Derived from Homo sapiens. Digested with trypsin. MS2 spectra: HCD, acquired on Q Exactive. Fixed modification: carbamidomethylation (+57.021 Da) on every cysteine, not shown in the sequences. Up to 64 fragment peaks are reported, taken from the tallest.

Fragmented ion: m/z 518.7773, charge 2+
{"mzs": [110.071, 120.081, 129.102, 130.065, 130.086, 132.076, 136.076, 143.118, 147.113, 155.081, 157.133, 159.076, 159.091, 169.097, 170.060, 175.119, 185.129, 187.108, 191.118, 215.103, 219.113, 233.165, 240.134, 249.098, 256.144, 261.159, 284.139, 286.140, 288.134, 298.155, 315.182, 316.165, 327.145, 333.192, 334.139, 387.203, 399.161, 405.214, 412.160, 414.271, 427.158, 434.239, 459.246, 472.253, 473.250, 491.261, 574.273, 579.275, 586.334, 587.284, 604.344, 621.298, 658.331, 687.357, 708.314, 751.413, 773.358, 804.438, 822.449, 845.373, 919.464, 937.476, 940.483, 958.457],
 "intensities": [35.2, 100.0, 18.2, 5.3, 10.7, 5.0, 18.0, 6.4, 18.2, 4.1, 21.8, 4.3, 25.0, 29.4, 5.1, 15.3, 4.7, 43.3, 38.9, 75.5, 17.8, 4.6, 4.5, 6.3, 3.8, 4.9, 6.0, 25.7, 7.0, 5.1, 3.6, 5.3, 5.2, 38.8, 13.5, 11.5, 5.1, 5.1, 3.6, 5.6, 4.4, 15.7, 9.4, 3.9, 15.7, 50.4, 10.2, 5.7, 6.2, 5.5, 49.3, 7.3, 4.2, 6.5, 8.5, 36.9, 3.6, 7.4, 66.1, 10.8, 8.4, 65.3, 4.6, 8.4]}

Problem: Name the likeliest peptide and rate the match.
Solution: VDAFLGTWK, high, 99%

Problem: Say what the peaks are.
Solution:
- 120.081: F immonium
- 129.102: y1-H2O
- 130.086: y1-NH3
- 147.113: y1
- 159.076: int. GT
- 159.091: W immonium
- 187.108: a2
- 191.118: int. AF-CO
- 215.103: b2
- 219.113: int. AF
- 233.165: int. FL-CO
- 261.159: int. FL
- 286.140: b3
- 288.134: int. TW
- 315.182: y2-H2O
- 316.165: y2-NH3
- 333.192: y2
- 334.139: int. DAF
- 434.239: y3
- 473.250: y4-H2O
- 491.261: y4
- 586.334: y5-H2O
- 604.344: y5
- 751.413: y6
- 804.438: y7-H2O
- 822.449: y7
- 919.464: y8-H2O
- 937.476: y8

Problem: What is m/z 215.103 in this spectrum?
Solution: m/z 215.103 is identified as b2, representing the first 2 residues (VD), charge 1+.

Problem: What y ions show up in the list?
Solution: y1, y2, y3, y4, y5, y6, y7 and y8.